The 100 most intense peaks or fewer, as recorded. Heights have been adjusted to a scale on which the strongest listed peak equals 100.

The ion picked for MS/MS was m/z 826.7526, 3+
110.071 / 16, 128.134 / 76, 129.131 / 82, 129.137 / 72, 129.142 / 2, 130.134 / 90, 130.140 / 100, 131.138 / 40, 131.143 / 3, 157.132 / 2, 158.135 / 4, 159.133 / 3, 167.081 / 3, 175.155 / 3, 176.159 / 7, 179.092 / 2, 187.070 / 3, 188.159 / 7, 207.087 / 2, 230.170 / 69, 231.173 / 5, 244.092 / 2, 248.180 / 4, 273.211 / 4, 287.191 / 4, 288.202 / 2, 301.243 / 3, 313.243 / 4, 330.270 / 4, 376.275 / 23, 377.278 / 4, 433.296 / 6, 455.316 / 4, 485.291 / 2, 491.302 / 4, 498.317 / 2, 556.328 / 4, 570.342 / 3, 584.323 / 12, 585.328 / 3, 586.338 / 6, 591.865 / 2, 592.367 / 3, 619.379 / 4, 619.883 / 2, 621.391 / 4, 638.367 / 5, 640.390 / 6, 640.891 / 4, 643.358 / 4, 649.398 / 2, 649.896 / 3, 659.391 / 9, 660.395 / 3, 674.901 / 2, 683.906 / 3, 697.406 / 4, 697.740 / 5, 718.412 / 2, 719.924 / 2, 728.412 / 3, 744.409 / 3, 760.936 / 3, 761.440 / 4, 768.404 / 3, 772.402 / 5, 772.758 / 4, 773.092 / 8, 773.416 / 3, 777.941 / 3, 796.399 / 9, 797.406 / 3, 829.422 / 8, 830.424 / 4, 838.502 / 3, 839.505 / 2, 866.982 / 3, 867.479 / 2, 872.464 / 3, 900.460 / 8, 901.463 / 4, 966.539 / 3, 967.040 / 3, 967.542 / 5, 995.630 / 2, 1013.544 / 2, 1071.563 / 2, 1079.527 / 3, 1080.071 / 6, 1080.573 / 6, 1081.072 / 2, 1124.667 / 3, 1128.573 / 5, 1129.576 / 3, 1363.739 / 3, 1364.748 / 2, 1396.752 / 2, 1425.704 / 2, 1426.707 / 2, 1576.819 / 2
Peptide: [Acetyl]-S[Phospho]DK[TMT6plex]PDM[Oxidation]AEIEK[TMT6plex]FDK[TMT6plex] - 0.99
PTMs: acetylation on the N-terminus, phosphorylation on S1, a TMT 6/10/11-plex tag on K3, oxidation on M6, a TMT 6/10/11-plex tag on K11 and a TMT 6/10/11-plex tag on K14; Calculated mass: 2477.2369 Da; Error: -0.4 ppm; Explained intensity: 68%; Source protein: Thymosin beta-4 (TMSB4X, P62328); Taxon: Homo sapiens; Measured neutral mass: 2477.236 Da
Fragment matches: 130.140 = reporter ion | 130.134 = reporter ion | 129.131 = reporter ion | 128.134 = reporter ion | 129.137 = reporter ion | 230.170 = intact tag | 131.138 = reporter ion | 376.275 = y1 | 584.323 = b3-H3PO4 | 796.399 = b5-H3PO4 | 231.173 = intact tag isotope | 638.367 = y3 | 491.302 = y2 | 377.278 = y1 isotope | 619.379 = y6++ | 1124.667 = y5 | 683.906 = y7++ | 585.328 = b3-H3PO4 isotope | 131.143 = reporter ion | 797.406 = b5-H3PO4 isotope | 674.901 = y7-H2O++ | 129.142 = reporter ion | 995.630 = y4 | 498.317 = y4++ | 619.883 = y6++ isotope

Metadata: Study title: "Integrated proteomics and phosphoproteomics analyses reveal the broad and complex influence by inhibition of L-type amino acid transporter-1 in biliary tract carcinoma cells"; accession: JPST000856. This one is from Homo sapiens. Sample conditions: strain: KKU-100; material: biliary tract cancer cells; extract: IMAC phosphopeptide enrichment. Enzyme: trypsin. Instrument | Q Exactive.